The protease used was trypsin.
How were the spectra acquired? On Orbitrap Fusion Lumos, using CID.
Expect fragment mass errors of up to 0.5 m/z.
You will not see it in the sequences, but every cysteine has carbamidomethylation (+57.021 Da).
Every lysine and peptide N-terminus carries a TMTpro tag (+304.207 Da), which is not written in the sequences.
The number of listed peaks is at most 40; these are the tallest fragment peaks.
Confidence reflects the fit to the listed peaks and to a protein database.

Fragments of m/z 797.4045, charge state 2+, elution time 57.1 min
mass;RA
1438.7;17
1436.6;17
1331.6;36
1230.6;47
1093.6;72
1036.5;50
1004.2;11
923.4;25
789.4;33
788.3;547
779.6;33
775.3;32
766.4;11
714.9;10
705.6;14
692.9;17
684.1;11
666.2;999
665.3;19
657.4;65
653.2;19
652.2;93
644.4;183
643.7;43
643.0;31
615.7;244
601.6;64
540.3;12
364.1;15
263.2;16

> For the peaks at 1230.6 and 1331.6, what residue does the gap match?
The gap comes to 101.0. The residue that fits is threonine (T), residue mass 101.0.

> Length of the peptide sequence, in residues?
It has 13 residues.

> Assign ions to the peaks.
  263.2 y2
  601.6 y12²⁺
  665.3 b4
  923.4 b7
  1036.5 b8
  1093.6 b9
  1230.6 b10
  615.7 b10²⁺
  1331.6 b11
  666.2 b11²⁺
  540.3 y5-H2O
  657.4 b11-H2O²⁺
  788.3 p-H2O²⁺

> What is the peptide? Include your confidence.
{"SMAASGNLGHTPF": "very strong, 99%"}

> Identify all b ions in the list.
b4, b7, b8, b9, b10 and b11.

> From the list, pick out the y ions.
y2 and y12.

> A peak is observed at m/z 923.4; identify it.
What appears at m/z 923.4 is b7, namely the first 7 residues (SMAASGN), charge 1+.

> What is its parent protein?
Cytochrome b-c1 complex subunit 2, mitochondrial (UQCRC2, P22695), residues 437 to 449.